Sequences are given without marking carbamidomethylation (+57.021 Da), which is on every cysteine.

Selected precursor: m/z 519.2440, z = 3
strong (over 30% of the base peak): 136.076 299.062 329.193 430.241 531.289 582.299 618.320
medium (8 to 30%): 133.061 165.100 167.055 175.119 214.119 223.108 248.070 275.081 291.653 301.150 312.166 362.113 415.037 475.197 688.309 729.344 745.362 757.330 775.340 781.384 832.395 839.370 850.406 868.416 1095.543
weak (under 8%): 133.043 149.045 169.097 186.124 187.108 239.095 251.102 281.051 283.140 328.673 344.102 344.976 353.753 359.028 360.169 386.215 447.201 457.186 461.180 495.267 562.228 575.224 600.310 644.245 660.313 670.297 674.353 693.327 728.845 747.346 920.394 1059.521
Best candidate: GGVSCGGLSYSTTPGR
Estimated confidence: very high, 99%
Modified residues: only the fixed ones; Formula: C63H102N20O24S; Precursor error: +0.3 ppm; Intensity explained: 68%; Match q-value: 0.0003; Protein match: Keratin, type II cuticular Hb5 (KRT85, P78386); Residues: 450-465; Protein's organism: Homo sapiens; Measured neutral mass: 1554.710 Da; Residues the ladder does not order: G1-V3, P14-G15
Identified fragments: {"C(cam) immonium": 133.043, "Y immonium": 136.076, "y3 2+": 165.100, "int(VS-H2O)": 169.097, "y1": 175.119, "a3": 186.124, "int(VS)": 187.108, "b3": 214.119, "int(SY-CO)": 223.108, "int(SC)": 248.070, "int(SY)": 251.102, "int(CGG)": 275.081, "b4-H2O": 283.140, "b4": 301.150, "y3-NH3": 312.166, "y3": 329.193, "int(SCGG)": 362.113, "y4": 430.241, "b5": 461.180, "y5": 531.289, "b7": 575.224, "y6-H2O": 600.310, "y6": 618.320, "a8": 660.313, "b8-H2O": 670.297, "b8": 688.309, "a9": 747.346, "b9-H2O": 757.330, "b9": 775.340, "y7": 781.384, "y8-H2O": 850.406, "y8": 868.416, "b10-H2O": 920.394, "y11": 1095.543}

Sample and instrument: The sample was taken from Homo sapiens. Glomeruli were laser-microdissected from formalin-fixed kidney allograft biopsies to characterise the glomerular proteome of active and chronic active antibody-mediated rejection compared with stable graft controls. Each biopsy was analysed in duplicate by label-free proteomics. The sample: material: laser-microdissected glomeruli from FFPE kidney allograft biopsy. The sample was digested using trypsin. What were the spectra measured on? Orbitrap Fusion Lumos.